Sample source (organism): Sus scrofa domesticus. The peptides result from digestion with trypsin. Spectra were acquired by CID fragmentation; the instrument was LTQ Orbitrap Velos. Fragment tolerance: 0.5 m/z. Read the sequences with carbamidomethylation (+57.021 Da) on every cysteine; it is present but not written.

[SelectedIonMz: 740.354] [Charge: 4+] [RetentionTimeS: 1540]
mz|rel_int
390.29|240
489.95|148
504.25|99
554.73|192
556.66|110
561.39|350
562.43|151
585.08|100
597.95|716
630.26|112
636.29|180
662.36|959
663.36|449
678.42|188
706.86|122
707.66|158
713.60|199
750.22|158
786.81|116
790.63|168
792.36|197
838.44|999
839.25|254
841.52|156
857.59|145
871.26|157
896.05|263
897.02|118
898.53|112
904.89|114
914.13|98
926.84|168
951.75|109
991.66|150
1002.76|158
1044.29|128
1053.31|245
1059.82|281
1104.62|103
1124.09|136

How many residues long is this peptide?
28 residues.

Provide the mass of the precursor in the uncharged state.
It is 2957.387 Da, since (m/z − 1.00728) × 4 gives that value.

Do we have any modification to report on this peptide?
Affirmative: oxidation on M2.

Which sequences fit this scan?
TM(ox)VVHEKPDDLGRGGNEESTKTGNAGSR
Confidence: high

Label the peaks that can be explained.
390.29 y4, 489.95 y10^2, 504.25 y5, 561.39 y6, 562.43 y6 M+1, 585.08 b10^2, 597.95 y18^3, 636.29 y19^3, 662.36 y7, 663.36 y7 M+1, 790.63 y8, 838.44 y24^3, 841.52 b7, 896.05 y18^2, 926.84 b17^2, 1059.82 y21^2

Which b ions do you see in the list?
b7, b10 and b17.

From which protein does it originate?
Superoxide dismutase [Cu-Zn] (SOD1, P04178), residues 116 to 143.